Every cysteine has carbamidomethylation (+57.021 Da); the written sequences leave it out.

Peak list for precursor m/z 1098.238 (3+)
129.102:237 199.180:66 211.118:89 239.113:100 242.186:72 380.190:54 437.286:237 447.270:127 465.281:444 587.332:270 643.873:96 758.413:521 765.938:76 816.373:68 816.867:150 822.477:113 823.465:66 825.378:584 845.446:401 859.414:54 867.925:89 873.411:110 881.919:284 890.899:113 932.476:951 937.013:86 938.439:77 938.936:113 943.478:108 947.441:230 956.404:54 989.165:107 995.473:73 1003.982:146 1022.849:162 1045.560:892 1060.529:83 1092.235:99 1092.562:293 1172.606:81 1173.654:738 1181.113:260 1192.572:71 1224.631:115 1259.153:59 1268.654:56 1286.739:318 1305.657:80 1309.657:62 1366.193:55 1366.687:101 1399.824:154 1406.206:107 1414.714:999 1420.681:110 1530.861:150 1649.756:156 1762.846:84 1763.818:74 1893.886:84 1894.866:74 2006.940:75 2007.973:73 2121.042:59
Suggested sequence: IITHPNFNGN[Ammonia-loss]TLDNDIMLIKLSSPATLNSR
Confidence: 10%
Could also be: IITHPN[Ammonia-loss]FNGNTLDNDIMLIKLSSPATLNSR (10%); IITHPNFN[Ammonia-loss]GNTLDNDIMLIKLSSPATLNSR (10%)
The site of the modification is ambiguous.
Peak labels (best match):
  758.413 y7
  845.446 y8
  932.476 y9
  1045.560 y10
  1173.654 y11
  587.332 y11++
  1286.739 y12
  643.873 y12++
  1399.824 y13
  1530.861 y14
  765.938 y14++
  822.477 y15++
  937.013 y17++
  1366.193 y25++
  1414.714 y26++
  989.165 y27+++
  1022.849 y28+++
  465.281 b4
  1192.572 b11
  1305.657 b12
  1420.681 b13
  1649.756 b15
  825.378 b15++
  1762.846 b16
  881.919 b16++
  1893.886 b17
  947.441 b17++
  1003.982 b18++
  1060.529 b19++
  1181.113 b21++
  1224.631 b22++
  1406.206 y26-NH3++
  447.270 b4-H2O
  816.373 b15-H2O++
  816.867 b15-NH3++
  873.411 b16-NH3++
  938.439 b17-H2O++
  938.936 b17-NH3++
  995.473 b18-NH3++
  1172.606 b21-NH3++
  199.180 a2
  437.286 a4
  1092.235 prec-H2O+++
  1092.562 prec-NH3+++
  211.118 int(TH-CO)
  239.113 int(TH)
  242.186 int(IK)
  1366.687 y25++ iso1

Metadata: Origin (species): Homo sapiens. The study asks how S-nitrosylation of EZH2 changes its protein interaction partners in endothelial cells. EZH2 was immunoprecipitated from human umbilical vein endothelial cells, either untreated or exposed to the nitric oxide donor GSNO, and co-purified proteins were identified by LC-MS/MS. The sample: strain: HUVEC; material: endothelial cell lysate; extract: EZH2 immunoprecipitate. enzyme=trypsin. Fragment spectra were generated by HCD and measured on Orbitrap Exploris 240.